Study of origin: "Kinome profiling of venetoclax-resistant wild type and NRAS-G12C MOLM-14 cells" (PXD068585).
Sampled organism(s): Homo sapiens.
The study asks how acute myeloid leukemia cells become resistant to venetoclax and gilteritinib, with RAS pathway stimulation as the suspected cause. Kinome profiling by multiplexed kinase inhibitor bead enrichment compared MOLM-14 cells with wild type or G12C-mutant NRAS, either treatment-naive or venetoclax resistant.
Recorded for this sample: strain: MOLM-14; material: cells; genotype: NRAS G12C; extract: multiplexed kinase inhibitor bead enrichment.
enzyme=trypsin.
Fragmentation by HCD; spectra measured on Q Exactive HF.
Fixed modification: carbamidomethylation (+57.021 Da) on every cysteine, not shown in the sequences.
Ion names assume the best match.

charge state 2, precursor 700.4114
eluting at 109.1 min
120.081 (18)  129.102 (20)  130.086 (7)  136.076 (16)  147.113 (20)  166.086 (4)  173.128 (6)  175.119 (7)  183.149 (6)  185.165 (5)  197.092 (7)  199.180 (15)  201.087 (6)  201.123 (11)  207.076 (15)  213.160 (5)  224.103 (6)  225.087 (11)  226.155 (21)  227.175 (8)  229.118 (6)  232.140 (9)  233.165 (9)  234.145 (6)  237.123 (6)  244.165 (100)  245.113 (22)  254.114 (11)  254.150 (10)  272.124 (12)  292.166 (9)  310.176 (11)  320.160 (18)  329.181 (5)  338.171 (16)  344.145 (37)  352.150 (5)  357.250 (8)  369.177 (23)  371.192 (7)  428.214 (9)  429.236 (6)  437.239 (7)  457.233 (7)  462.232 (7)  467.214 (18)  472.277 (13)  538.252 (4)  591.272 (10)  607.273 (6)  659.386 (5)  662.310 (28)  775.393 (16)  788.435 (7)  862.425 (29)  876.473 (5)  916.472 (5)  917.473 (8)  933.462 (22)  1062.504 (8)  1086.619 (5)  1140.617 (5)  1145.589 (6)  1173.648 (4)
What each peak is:
- 147.113: y1
- 876.473: y8
- 1086.619: y10
- 1173.648: y11
- 227.175: b2
- 129.102: y1-H2O
- 130.086: y1-NH3
- 199.180: a2
Possible identities:
- LLSPLNTLSISNK [0.75]
- something unlisted [0.25]
Measured neutral mass: 1398.808 Da